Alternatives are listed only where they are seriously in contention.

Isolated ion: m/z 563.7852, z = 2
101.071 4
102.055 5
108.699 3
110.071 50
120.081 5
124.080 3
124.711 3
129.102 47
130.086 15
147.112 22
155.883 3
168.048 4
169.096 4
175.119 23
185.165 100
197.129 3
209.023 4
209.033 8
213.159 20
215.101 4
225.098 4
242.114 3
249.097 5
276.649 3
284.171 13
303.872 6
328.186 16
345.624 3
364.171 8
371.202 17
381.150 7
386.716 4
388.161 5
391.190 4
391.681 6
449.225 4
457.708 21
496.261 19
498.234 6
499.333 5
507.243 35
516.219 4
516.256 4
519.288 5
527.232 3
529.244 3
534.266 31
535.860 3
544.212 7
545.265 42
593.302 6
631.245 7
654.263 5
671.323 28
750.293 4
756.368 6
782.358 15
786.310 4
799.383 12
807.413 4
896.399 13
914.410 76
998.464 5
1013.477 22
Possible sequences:
#1 IVDQHYSHK 0.99
Chemical formula: C50H75N15O15
Calculated mass: 1125.5567 Da
Precursor mass error: -0.8 ppm
Explained intensity: 74%
Backbone bonds with an ion: 8 of 8
Protein: Mitogen-activated protein kinase 4 (MAPK4, P31152)
Protein positions: 174-182
Protein's organism: Homo sapiens
Stretches of unproven order: none
Assignments: y1 = 147.11 | y2 = 284.17 | y3 = 371.20 | y4 = 534.27 | y5 = 671.32 | y6 = 799.38 | y7 = 914.41 | y7²⁺ = 457.71 | y8 = 1013.48 | y8²⁺ = 507.24 | b2 = 213.16 | b3 = 328.19 | b5 = 593.30 | b6 = 756.37 | y1-H2O = 129.10 | y1-NH3 = 130.09 | y4-H2O = 516.26 | y6-NH3 = 782.36 | y6-H2O²⁺ = 391.19 | y6-NH3²⁺ = 391.68 | y7-H2O = 896.40 | y8-H2O²⁺ = 498.23 | a2 = 185.17 | internal VD = 215.10 | internal SH = 225.10 | internal DQH = 381.15 | internal HYS = 388.16 | internal QHYS = 516.22 | internal DQHY = 544.21 | Q immonium = 101.07 | H immonium = 110.07

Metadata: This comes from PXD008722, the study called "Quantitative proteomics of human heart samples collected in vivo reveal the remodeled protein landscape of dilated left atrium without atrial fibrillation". Sample species: Homo sapiens. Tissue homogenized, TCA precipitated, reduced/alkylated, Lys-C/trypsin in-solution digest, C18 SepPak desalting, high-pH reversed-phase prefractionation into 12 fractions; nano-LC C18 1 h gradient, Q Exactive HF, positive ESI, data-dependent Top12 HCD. Recorded for this sample: material: right atrium biopsy; clinical group: mitral valve regurgitation; fraction: 1. Digest: trypsin. Peptide fragmentation: HCD.